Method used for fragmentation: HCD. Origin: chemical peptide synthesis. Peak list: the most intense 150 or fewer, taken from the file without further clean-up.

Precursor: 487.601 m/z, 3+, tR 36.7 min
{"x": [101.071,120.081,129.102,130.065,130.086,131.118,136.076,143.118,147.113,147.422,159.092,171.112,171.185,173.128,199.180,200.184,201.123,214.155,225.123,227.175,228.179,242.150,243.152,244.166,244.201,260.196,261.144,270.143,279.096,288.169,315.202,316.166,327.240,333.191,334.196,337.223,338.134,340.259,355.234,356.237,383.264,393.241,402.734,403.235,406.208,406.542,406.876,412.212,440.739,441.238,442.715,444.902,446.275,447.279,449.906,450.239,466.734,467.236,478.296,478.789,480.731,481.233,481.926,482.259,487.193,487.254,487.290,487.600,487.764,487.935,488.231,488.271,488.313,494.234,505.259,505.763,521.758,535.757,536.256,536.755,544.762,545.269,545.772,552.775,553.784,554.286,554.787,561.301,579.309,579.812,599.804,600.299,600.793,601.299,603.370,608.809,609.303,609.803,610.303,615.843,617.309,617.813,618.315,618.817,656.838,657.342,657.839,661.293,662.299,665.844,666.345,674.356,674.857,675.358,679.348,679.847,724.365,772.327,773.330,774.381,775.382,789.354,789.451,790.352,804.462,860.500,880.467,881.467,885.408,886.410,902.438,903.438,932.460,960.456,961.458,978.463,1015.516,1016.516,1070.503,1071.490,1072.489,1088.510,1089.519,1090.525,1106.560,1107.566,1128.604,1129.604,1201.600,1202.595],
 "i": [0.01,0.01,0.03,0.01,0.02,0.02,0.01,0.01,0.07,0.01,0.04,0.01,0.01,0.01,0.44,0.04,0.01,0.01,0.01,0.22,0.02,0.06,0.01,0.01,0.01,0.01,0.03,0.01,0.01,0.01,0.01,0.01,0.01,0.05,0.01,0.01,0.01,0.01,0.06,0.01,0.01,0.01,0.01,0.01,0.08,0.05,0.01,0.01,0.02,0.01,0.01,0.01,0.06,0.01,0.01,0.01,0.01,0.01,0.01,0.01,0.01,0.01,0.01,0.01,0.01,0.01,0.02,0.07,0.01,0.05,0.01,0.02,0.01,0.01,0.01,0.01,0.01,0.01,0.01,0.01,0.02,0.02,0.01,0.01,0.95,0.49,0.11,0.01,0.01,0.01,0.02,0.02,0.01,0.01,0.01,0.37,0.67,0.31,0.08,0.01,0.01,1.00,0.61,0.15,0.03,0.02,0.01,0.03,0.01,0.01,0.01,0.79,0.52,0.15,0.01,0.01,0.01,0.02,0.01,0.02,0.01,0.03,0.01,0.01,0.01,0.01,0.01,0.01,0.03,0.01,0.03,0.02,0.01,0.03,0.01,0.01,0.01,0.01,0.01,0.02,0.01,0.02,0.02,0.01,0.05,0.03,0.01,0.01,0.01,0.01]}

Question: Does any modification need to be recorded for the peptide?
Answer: No, nothing to report.

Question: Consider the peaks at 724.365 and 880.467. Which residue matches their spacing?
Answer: For a gap of 156.102, the match is arginine (R), with residue mass 156.101.

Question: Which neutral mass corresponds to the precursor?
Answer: Result 1459.781 Da; calc: (m/z − 1.00728) × 3.

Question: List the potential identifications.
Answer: ILQPERYDLWK 99%

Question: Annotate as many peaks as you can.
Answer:
ion	m/z
y1	147.113
y2	333.191
y3	446.275
y4	561.301
y5	724.365
y6	880.467
y6++	440.739
y7++	505.259
y8	1106.560
y8++	553.784
y9++	617.813
y9+++	412.212
y10++	674.356
y10+++	449.906
b2	227.175
b3	355.234
b8	1015.516
b9	1128.604
y1-H2O	129.102
y1-NH3	130.086
y2-NH3	316.166
y8-NH3++	545.269
y9-H2O++	608.809
y9-NH3++	609.303
y10-NH3++	665.844
b3-H2O	337.223
a2	199.180
a3	327.240
precursor-NH3+++	481.926
precursor+++	487.600
int(LQ-CO)	214.155
int(LQ)	242.150
int(YD)	279.096
int(PERYD)	661.293
int(PERYDL)	774.381
immonium Q	101.071
immonium Y	136.076
immonium W	159.092
a2 M+1	200.184
b2 M+1	228.179
int(LQ) M+1	243.152
y2 M+1	334.196
b3 M+1	356.237
y6++ M+1	441.238
y3 M+1	447.279
y10+++ M+1	450.239
precursor-NH3+++ M+1	482.259
precursor+++ M+1	487.935
precursor+++ M+2	488.271
y7++ M+1	505.763
y8-NH3++ M+1	545.772
y8++ M+1	554.286
y8++ M+2	554.787
y9-NH3++ M+1	609.803
y9-NH3++ M+2	610.303
y9++ M+1	618.315
y9++ M+2	618.817
int(PERYD) M+1	662.299
y10-NH3++ M+1	666.345
y10++ M+1	674.857
y10++ M+2	675.358
int(PERYDL) M+1	775.382
y6 M+1	881.467
b8 M+1	1016.516
y8 M+1	1107.566
b9 M+1	1129.604